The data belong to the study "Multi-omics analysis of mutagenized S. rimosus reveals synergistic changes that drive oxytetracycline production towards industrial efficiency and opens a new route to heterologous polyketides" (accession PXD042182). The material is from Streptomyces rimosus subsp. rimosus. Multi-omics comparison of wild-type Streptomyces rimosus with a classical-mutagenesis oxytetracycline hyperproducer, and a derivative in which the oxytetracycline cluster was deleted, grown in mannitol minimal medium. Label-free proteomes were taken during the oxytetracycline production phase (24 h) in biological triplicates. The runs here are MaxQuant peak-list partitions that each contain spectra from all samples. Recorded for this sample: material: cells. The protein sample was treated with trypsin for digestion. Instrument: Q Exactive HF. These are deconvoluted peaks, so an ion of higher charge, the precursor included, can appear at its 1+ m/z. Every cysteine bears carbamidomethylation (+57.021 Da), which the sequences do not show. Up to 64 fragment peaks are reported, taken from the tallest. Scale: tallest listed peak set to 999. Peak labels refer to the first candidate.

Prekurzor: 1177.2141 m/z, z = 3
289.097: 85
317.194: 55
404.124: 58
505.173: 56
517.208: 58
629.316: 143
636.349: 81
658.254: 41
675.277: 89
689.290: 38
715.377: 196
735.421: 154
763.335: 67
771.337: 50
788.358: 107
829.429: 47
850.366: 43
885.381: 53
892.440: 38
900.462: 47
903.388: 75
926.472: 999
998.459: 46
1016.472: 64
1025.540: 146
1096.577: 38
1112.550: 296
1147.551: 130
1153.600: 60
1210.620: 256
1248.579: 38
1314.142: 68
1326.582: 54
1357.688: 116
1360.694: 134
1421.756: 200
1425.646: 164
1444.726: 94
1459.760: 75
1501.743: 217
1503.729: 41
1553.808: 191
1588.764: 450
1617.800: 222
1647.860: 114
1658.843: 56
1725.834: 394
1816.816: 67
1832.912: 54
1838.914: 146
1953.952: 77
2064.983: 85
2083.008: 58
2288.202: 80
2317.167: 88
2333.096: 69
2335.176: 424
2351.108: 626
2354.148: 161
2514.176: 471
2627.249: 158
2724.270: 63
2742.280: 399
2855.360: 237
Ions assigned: y9 926.472 | y24 2351.108 | y25 2514.176 | y17 1588.764 | y27 2742.280 | y18 1725.834 | y13 1210.620 | y28 2855.360 | y16 1501.743 | y7 715.377 | y26 2627.249 | y10 1025.540 | y19 1838.914 | y23(2+) 1147.551 | y14 1357.688 | b7 788.358 | y15 1444.726 | b6 675.277 | y21-NH3 2064.983 | internal CQ 289.097 | y20 1953.952 | b8 903.388 | y24-H2O 2333.096 | y26(2+) 1314.142 | b9 1016.472 | y27-H2O 2724.270 | y12 1153.600 | internal DCQ 404.124 | internal DCQI 517.208 | internal TDCQ 505.173 | y3 317.194 | b8-H2O 885.381 | b7-NH3 771.337 | y8 829.429 | b9-H2O 998.459 | b6-NH3 658.254 | y25-H2O(2+) 1248.579 | y11 1096.577
Peptide candidates:
- GLTDCQIDLYGPDQDIHSGSFGGAVPNPATEAAR [confident]
Formula: C150H229N43O54S
Calculated mass: 3528.6216 Da
Species: Streptomyces rimosus
Order taken from the database: G1-Q6, P12-Q14, P28-E31, A32-R34